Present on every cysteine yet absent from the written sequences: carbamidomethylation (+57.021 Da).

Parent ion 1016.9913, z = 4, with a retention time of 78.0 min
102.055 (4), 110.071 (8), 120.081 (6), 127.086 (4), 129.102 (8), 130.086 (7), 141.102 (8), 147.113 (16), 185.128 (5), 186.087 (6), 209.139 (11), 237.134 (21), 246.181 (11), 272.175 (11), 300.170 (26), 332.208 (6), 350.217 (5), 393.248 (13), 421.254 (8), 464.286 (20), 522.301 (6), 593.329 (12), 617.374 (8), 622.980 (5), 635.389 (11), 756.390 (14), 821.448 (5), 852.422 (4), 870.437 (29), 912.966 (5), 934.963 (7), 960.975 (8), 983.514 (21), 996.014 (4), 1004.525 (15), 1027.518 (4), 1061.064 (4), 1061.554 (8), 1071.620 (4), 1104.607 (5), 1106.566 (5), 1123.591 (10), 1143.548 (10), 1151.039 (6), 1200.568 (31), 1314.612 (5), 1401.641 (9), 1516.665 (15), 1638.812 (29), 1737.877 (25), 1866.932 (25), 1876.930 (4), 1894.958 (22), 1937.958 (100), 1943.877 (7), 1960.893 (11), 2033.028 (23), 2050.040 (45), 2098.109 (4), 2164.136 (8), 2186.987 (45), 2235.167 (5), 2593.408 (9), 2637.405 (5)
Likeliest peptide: HVLATLGEK[Carbamyl]MKEEEVEALLAGQEDSNGCINYEAFVK (prob. 0.85)
Modifications: carbamylation on K9 | Formula: C175H278N46O61S2 | Theoretical neutral mass: 4063.9507 Da | Matched intensity: 69% | Bonds covered: 26 of 35 | Taxon: Mus musculus | Precursor neutral mass: 4063.936 Da | Order not fixed by the main ion series: H1-V2, G7-E8, K9-M10, K11-E14, G21-E23
Annotated peaks: E immonium 102.06, H immonium 110.07, F immonium 120.08, y1-H2O 129.10, y1-NH3 130.09, y1 147.11, internal LA 185.13, internal GQ 186.09, a2 209.14, b2 237.13, y2 246.18, b3-H2O 332.21, b3 350.22, y3 393.25, b4 421.25, y4 464.29, b5 522.30, y5 593.33, b6-H2O 617.37, b16^3 622.98, b6 635.39, y6 756.39, b8 821.45, y7-H2O 852.42, y7 870.44, b17-NH3^2 960.98, y8 983.51, b10-NH3 1106.57, b10 1123.59, y9 1143.55, y10 1200.57, y11 1314.61, y12 1401.64, y13 1516.67, b14 1638.81, b15 1737.88, b16 1866.93, b17 1937.96, b18-H2O 2033.03, b19 2164.14, b20 2235.17

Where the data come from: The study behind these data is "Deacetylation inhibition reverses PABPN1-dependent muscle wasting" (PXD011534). Sample from Mus musculus. Experimental condition: genotype: PABPN1 knockdown (shRNA); extract: acetyl-lysine peptide enrichment. Protein cleavage by trypsin. Spectrometer: Q Exactive.